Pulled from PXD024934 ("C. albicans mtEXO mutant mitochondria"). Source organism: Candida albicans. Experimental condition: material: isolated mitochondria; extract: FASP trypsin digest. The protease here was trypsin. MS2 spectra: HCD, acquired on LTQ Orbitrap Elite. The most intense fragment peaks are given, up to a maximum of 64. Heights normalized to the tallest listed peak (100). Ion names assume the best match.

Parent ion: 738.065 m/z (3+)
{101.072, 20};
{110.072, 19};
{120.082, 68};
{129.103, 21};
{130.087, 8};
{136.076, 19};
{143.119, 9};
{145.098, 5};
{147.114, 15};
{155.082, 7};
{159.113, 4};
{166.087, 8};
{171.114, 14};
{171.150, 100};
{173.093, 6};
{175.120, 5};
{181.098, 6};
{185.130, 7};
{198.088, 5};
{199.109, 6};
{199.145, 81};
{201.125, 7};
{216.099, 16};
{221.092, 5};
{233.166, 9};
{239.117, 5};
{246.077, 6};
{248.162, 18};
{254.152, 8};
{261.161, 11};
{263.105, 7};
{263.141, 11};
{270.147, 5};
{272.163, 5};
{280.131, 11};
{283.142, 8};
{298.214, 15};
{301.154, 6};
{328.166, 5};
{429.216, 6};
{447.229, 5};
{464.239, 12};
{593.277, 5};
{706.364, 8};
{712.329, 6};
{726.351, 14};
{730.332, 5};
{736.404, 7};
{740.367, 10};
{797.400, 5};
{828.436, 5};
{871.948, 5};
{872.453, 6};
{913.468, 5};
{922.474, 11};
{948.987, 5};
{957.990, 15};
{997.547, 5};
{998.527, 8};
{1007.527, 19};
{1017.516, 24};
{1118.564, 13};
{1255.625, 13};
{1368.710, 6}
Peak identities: 110.072 [H immonium], 129.103 [y1-H2O+], 130.087 [y1-NH3+], 143.119 [int. VA-CO], 145.098 [int. AT-CO], 147.114 [y1+], 155.082 [int. AT-H2O], 171.114 [int. VA], 171.150 [a2+], 173.093 [int. AT], 181.098 [int. TP-H2O], 199.109 [int. TP], 199.145 [b2+], 201.125 [int. SL], 239.117 [int. HT], 248.162 [y2+], 254.152 [int. VAT-H2O], 272.163 [int. VAT], 298.214 [b3+], 464.239 [y4+], 593.277 [y5+], 706.364 [y6+], 828.436 [y15++], 871.948 [y16++], 872.453 [y16++ isotope], 913.468 [y17-H2O++], 922.474 [y17++], 948.987 [y18-H2O++], 957.990 [y18++], 998.527 [y19-H2O++], 1007.527 [y19++], 1017.516 [y9+], 1118.564 [y10+], 1255.625 [y11+], 1368.710 [y12+]
Match: VVVATSSSLLHTPVDLESETK (prob. 0.99)
PTMs: none
Calculated mass: 2211.1634 Da
Share of listed intensity explained: 63%
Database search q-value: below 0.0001
Protein: 5-methyltetrahydropteroyltriglutamate--homocysteine methyltransferase (MET6, P82610)
Residues: 331-351
Taxon: Candida albicans
Stretches of unproven order: S7-L9, P13-D15, S18-E19